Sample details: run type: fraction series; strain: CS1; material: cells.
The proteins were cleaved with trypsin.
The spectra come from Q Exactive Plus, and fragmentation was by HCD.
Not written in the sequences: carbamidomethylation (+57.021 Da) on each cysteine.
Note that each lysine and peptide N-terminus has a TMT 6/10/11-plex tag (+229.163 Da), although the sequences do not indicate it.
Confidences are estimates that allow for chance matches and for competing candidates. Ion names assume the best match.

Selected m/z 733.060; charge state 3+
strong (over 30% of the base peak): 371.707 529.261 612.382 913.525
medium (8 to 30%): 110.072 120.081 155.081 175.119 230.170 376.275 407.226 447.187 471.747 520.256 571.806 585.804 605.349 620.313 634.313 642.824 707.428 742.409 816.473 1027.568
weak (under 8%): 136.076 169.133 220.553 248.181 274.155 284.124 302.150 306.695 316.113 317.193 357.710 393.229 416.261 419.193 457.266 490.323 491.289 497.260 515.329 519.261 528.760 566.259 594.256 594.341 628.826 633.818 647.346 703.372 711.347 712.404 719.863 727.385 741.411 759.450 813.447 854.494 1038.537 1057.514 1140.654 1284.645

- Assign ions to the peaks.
  175.119 y1 +R
317.193 y3 +AA
416.261 y4 +V
515.329 y5 +V
612.382 y6 +P
306.695 y6^2+
759.450 y7 +F
816.473 y8 +G
913.525 y9 +P
457.266 y9^2+
1027.568 y10 +N
1140.654 y11 +L
490.323 b2 +FI
605.349 b3 +D
742.409 b4 +H
371.707 b4^2+
813.447 b5 +A
407.226 b5^2+
471.747 b6^2+ +E
1057.514 b7 +D
529.261 b7^2+
585.804 b8^2+ +L
1284.645 b9 +N
642.824 b9^2+
719.863 b11^2+ +PG
520.256 b7-H2O^2+
633.818 b9-H2O^2+
634.313 b9-NH3^2+
711.347 b11-NH3^2+
727.385 precursor-NH3^3+
155.081 int(PG)
302.150 int(PGF)
316.113 int(AED)
110.072 Imm-H
120.081 Imm-F
230.170 cleaved tag

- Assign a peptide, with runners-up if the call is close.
  FIDHAEDLNPGFPVVAAR 99%

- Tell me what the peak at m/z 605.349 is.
  The signal at m/z 605.349 corresponds to b3, namely the first 3 residues (FID), charge 1+.

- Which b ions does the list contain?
  b2, b3, b4, b5, b6, b7, b8, b9 and b11.

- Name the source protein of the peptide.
  Type II secretion system protein GspE N-terminal domain-containing protein (E8L03_06720, A0ABX6NER7), residues 120 to 137; number of other genes with the same peptide: 1.

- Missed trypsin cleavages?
  No missed sites.